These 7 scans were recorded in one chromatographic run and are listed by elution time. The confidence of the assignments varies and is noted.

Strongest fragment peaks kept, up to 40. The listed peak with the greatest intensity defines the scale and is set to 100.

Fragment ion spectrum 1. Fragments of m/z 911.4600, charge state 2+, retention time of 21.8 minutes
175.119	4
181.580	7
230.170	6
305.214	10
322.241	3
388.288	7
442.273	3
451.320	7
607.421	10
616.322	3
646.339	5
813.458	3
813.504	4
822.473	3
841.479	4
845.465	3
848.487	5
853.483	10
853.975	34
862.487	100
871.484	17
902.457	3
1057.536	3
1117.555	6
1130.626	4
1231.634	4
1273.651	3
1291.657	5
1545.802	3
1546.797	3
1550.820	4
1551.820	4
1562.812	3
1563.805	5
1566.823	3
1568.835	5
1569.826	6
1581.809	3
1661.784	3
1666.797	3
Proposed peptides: {"[TMTpro]-HESQRDY[Phospho]AK[TMTpro]": 0.85}
Mods: a TMTpro tag on the N-terminus, phosphorylation on Y7 and a TMTpro tag on K9
Theoretical neutral mass: 1820.9068 Da
Precursor error: -0.7 ppm
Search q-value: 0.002
From protein: Hematopoietic lineage cell-specific protein (Hcls1, P49710)
Protein positions: 184-192
Taxon: Mus musculus
Residues whose order the peaks leave open: E2-D6, Y7-A8
What each peak is:
175.119	4	none
181.580	7	none
230.170	6	none
305.214	10	cleaved tag
322.241	3	none
388.288	7	none
442.273	3	b1
451.320	7	y1
607.421	10	none
616.322	3	none
646.339	5	none
813.458	3	none
813.504	4	none
822.473	3	none
841.479	4	none
845.465	3	none
848.487	5	none
853.483	10	none
853.975	34	none
862.487	100	precursor-H3PO4 2+
871.484	17	none
902.457	3	precursor-H2O 2+
1057.536	3	b6
1117.555	6	none
1130.626	4	none
1231.634	4	none
1273.651	3	none
1291.657	5	none
1545.802	3	none
1546.797	3	none
1550.820	4	none
1551.820	4	none
1562.812	3	none
1563.805	5	none
1566.823	3	none
1568.835	5	none
1569.826	6	none
1581.809	3	none
1661.784	3	none
1666.797	3	none

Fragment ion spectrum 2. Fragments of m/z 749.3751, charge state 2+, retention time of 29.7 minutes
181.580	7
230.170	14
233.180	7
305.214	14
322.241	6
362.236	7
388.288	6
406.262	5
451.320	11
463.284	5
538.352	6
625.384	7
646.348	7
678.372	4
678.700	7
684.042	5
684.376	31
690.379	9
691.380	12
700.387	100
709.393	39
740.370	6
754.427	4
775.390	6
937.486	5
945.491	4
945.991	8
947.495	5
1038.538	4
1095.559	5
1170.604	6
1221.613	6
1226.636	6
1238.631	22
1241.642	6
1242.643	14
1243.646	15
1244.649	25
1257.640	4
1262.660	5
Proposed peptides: {"[TMTpro]-GTGGS[Phospho]ESSK[TMTpro]": 0.99}
Mods: a TMTpro tag on the N-terminus, phosphorylation on S5 and a TMTpro tag on K9
Theoretical neutral mass: 1496.7369 Da
Precursor error: -0.8 ppm
Residues whose order the peaks leave open: G3-S5
What each peak is:
181.580	7	none
230.170	14	none
233.180	7	none
305.214	14	cleaved tag
322.241	6	none
362.236	7	b1
388.288	6	none
406.262	5	none
451.320	11	y1
463.284	5	b2
538.352	6	y2
625.384	7	y3
646.348	7	b5-H3PO4
678.372	4	none
678.700	7	none
684.042	5	none
684.376	31	none
690.379	9	none
691.380	12	none
700.387	100	precursor-H3PO4 2+
709.393	39	none
740.370	6	precursor-H2O 2+
754.427	4	y4
775.390	6	b6-H3PO4
937.486	5	y7-H3PO4
945.491	4	none
945.991	8	none
947.495	5	none
1038.538	4	y8-H3PO4
1095.559	5	none
1170.604	6	none
1221.613	6	none
1226.636	6	none
1238.631	22	none
1241.642	6	none
1242.643	14	none
1243.646	15	none
1244.649	25	none
1257.640	4	none
1262.660	5	none

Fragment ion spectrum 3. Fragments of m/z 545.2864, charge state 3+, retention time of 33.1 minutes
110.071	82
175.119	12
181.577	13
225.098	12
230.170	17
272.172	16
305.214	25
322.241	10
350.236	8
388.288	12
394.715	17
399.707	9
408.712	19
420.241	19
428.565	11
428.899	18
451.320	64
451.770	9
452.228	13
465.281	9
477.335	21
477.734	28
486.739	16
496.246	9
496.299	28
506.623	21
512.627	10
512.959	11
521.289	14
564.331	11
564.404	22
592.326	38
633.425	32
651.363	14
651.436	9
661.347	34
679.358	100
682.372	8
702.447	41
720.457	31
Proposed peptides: {"[TMTpro]-DTASHSS[Phospho]LK[TMTpro]": 0.65, "[TMTpro]-DTASHS[Phospho]SLK[TMTpro]": 0.30}
These differ only in where the modification sits.
From protein: ARF GTPase-activating protein GIT2 (Git2, Q9JLQ2)
Protein positions: 443-451
Taxon: Mus musculus
What each peak is (first sequence):
110.071	82	imm. H
175.119	12	none
181.577	13	none
225.098	12	int(SH)
230.170	17	none
272.172	16	none
305.214	25	cleaved tag
322.241	10	none
350.236	8	none
388.288	12	none
394.715	17	none
399.707	9	b5-H2O 2+
408.712	19	b5 2+
420.241	19	b1
428.565	11	none
428.899	18	none
451.320	64	y1
451.770	9	none
452.228	13	b6 2+
465.281	9	none
477.335	21	none
477.734	28	none
486.739	16	b7-H3PO4 2+
496.246	9	none
496.299	28	none
506.623	21	none
512.627	10	precursor-H3PO4 3+
512.959	11	precursor-H3PO4 3+ isotope
521.289	14	b2
564.331	11	a3
564.404	22	y2
592.326	38	b3
633.425	32	y3-H3PO4
651.363	14	a4
651.436	9	none
661.347	34	b4-H2O
679.358	100	b4
682.372	8	none
702.447	41	none
720.457	31	y4-H3PO4

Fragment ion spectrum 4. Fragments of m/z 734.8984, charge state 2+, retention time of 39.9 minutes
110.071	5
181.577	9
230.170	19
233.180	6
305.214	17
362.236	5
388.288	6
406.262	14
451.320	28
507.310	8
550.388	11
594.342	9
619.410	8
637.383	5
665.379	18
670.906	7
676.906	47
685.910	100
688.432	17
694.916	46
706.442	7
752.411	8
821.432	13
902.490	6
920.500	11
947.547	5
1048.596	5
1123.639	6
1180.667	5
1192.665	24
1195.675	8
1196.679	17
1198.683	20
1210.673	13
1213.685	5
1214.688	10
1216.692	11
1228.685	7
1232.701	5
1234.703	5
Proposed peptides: {"[TMTpro]-TTSASS[Phospho]VK[TMTpro]": 0.99}
Mods: a TMTpro tag on the N-terminus, phosphorylation on S6 and a TMTpro tag on K8
Theoretical neutral mass: 1467.7831 Da
Precursor error: -0.6 ppm
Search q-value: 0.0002
From protein: Microtubule-associated protein 4 (Map4, P27546)
Protein positions: 836-843
Taxon: Mus musculus
Residues whose order the peaks leave open: none
What each peak is:
110.071	5	none
181.577	9	none
230.170	19	none
233.180	6	none
305.214	17	cleaved tag
362.236	5	none
388.288	6	none
406.262	14	b1
451.320	28	y1
507.310	8	b2
550.388	11	y2
594.342	9	b3
619.410	8	y3-H3PO4
637.383	5	a4
665.379	18	b4
670.906	7	none
676.906	47	none
685.910	100	precursor-H3PO4 2+
688.432	17	none
694.916	46	none
706.442	7	y4-H3PO4
752.411	8	b5
821.432	13	b6-H3PO4
902.490	6	none
920.500	11	b7-H3PO4
947.547	5	none
1048.596	5	none
1123.639	6	none
1180.667	5	none
1192.665	24	none
1195.675	8	none
1196.679	17	none
1198.683	20	none
1210.673	13	none
1213.685	5	none
1214.688	10	none
1216.692	11	none
1228.685	7	none
1232.701	5	none
1234.703	5	none

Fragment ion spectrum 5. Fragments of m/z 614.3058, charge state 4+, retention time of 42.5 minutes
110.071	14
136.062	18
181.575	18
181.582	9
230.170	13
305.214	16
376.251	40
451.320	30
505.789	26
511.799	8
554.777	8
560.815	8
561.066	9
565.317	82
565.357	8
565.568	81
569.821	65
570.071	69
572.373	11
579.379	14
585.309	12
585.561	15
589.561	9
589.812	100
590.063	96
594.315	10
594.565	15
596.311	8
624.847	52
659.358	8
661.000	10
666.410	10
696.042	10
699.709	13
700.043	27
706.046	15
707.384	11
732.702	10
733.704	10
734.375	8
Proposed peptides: {"[TMTpro]-APVS[Phospho]GSRS[Phospho]PEREASGAK[TMTpro]": 0.70, "[TMTpro]-APVSGS[Phospho]RS[Phospho]PEREASGAK[TMTpro]": 0.30}
These differ only in where the modification sits.
From protein: NF-kappa-B-activating protein (Nkap, Q9D0F4)
Protein positions: 2-18
Taxon: Mus musculus
What each peak is (first sequence):
110.071	14	none
136.062	18	none
181.575	18	none
181.582	9	none
230.170	13	none
305.214	16	cleaved tag
376.251	40	b1
451.320	30	y1
505.789	26	none
511.799	8	y7 2+
554.777	8	b8-H3PO4 2+
560.815	8	none
561.066	9	none
565.317	82	none
565.357	8	none
565.568	81	none
569.821	65	none
570.071	69	none
572.373	11	b3
579.379	14	y3
585.309	12	none
585.561	15	none
589.561	9	none
589.812	100	precursor-H3PO4 4+
590.063	96	precursor-H3PO4 4+ isotope
594.315	10	none
594.565	15	none
596.311	8	none
624.847	52	y9 2+
659.358	8	y10-H3PO4 2+
661.000	10	none
666.410	10	y4
696.042	10	none
699.709	13	none
700.043	27	none
706.046	15	none
707.384	11	none
732.702	10	none
733.704	10	none
734.375	8	none

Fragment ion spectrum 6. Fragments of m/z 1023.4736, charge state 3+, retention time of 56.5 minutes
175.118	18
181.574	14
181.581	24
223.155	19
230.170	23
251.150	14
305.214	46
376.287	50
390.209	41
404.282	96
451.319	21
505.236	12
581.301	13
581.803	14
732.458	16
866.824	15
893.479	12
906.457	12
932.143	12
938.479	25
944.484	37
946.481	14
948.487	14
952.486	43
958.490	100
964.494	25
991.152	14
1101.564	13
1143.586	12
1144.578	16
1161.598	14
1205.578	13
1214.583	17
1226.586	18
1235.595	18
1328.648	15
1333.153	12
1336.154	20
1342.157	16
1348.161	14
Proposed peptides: {"[TMTpro]-VPANVTRQNS[Phospho]SS[Phospho]SDSGGSIVRDSQR": 0.10, "[TMTpro]-VPANVTRQNS[Phospho]S[Phospho]SSDSGGSIVRDSQR": 0.10, "[TMTpro]-VPANVTRQNSS[Phospho]S[Phospho]SDSGGSIVRDSQR": 0.10, "[TMTpro]-VPANVT[Phospho]RQNSSS[Phospho]SDSGGSIVRDSQR": 0.05}
These differ only in where the modification sits.
What each peak is (first sequence):
175.118	18	y1
181.574	14	none
181.581	24	none
223.155	19	none
230.170	23	none
251.150	14	none
305.214	46	cleaved tag
376.287	50	a1
390.209	41	y3
404.282	96	b1
451.319	21	none
505.236	12	y4
581.301	13	y11 2+
581.803	14	y11 2+ isotope
732.458	16	none
866.824	15	none
893.479	12	none
906.457	12	none
932.143	12	none
938.479	25	none
944.484	37	none
946.481	14	none
948.487	14	none
952.486	43	none
958.490	100	none
964.494	25	none
991.152	14	none
1101.564	13	none
1143.586	12	y11-H2O
1144.578	16	y11-NH3
1161.598	14	y11
1205.578	13	none
1214.583	17	none
1226.586	18	none
1235.595	18	none
1328.648	15	none
1333.153	12	none
1336.154	20	none
1342.157	16	none
1348.161	14	none

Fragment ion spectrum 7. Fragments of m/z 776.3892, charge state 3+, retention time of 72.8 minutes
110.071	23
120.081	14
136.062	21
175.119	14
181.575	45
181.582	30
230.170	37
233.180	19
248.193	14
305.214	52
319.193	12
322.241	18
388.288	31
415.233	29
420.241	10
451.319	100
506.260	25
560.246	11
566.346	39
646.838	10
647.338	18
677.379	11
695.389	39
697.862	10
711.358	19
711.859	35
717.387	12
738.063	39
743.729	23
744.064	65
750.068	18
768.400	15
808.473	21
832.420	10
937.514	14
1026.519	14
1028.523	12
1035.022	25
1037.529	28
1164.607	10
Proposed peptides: {"[TMTpro]-NRNAS[Phospho]TSFQELEDK[TMTpro]": 0.90}
Mods: a TMTpro tag on the N-terminus, phosphorylation on S5 and a TMTpro tag on K14
Theoretical neutral mass: 2326.1452 Da
Precursor error: +0.3 ppm
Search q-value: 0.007
From protein: DnaJ homolog subfamily C member 2 (Dnajc2, P54103)
Protein positions: 43-56
Taxon: Mus musculus
Residues whose order the peaks leave open: N1-Q9
What each peak is:
110.071	23	none
120.081	14	imm. F
136.062	21	none
175.119	14	none
181.575	45	none
181.582	30	none
230.170	37	none
233.180	19	none
248.193	14	none
305.214	52	cleaved tag
319.193	12	none
322.241	18	none
388.288	31	none
415.233	29	b5-H3PO4 2+
420.241	10	none
451.319	100	y1
506.260	25	none
560.246	11	none
566.346	39	y2
646.838	10	b9-H3PO4 2+
647.338	18	none
677.379	11	y3-H2O
695.389	39	y3
697.862	10	none
711.358	19	b10-H3PO4 2+
711.859	35	none
717.387	12	none
738.063	39	none
743.729	23	precursor-H3PO4 3+
744.064	65	none
750.068	18	none
768.400	15	none
808.473	21	y4
832.420	10	b12-H3PO4 2+
937.514	14	y5
1026.519	14	none
1028.523	12	none
1035.022	25	none
1037.529	28	none
1164.607	10	b8-H3PO4

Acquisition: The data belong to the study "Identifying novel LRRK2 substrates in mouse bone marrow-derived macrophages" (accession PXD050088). The sample was prepared from Mus musculus. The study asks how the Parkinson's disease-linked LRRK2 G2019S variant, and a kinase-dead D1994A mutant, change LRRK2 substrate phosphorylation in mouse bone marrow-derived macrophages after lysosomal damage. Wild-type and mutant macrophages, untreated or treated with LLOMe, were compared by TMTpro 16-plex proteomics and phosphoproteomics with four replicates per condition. The digestion used trypsin. Acquired on Orbitrap Eclipse with HCD.